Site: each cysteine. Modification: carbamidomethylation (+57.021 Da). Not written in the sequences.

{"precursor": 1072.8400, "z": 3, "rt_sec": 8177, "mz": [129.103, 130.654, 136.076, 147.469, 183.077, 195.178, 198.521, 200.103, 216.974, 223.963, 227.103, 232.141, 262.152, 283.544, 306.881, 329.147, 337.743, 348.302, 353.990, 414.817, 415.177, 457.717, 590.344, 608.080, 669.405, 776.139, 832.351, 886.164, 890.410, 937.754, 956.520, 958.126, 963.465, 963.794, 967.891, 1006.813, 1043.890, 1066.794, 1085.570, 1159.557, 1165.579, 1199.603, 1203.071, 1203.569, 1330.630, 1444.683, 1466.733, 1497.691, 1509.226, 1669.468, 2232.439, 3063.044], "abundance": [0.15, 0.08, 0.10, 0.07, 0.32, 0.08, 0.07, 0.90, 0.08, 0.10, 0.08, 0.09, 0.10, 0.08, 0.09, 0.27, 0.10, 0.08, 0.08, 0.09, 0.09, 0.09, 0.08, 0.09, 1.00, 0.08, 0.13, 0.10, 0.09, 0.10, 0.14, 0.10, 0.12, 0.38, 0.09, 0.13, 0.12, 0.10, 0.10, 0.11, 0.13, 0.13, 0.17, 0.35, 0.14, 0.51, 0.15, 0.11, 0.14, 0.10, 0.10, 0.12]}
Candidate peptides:
- AQEPESGLSEETQVKCLMDQATDPNILGR (highly likely)
PTMs: only the fixed ones
Molecular formula: C132H218N38O51S2
Monoisotopic mass: 3215.5075 Da
Error: -2.9 ppm
Share of listed intensity explained: 58%
Bonds covered: 9 of 28
Protein: DNA-dependent protein kinase catalytic subunit (PRKDC, P78527)
Order taken from the database: A1-Q2, P4-L8, E10-L17, D19-Q20, A21-D23, P24-L27, G28-R29
Assigned peaks:
* 232.141 = y2
* 669.405 = y6
* 956.520 = y9
* 1199.603 = y11
* 1330.630 = y12
* 1159.557 = y20++
* 1203.071 = y21++
* 1444.683 = y26++
* 963.465 = y26+++
* 1509.226 = y27++
* 200.103 = b2
* 329.147 = b3
* 183.077 = b2-NH3
* 227.103 = int. EP
* 963.794 = y26+++ 13C
* 1203.569 = y21++ 13C

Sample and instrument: Sampled organism(s): Homo sapiens. Recorded for this sample: strain: K562; material: cytoplasmic fraction; extract: total protein; method: nanoLC-MS/MS Q Exactive Plus, data-dependent. Digest: trypsin. Fragmentation method: HCD.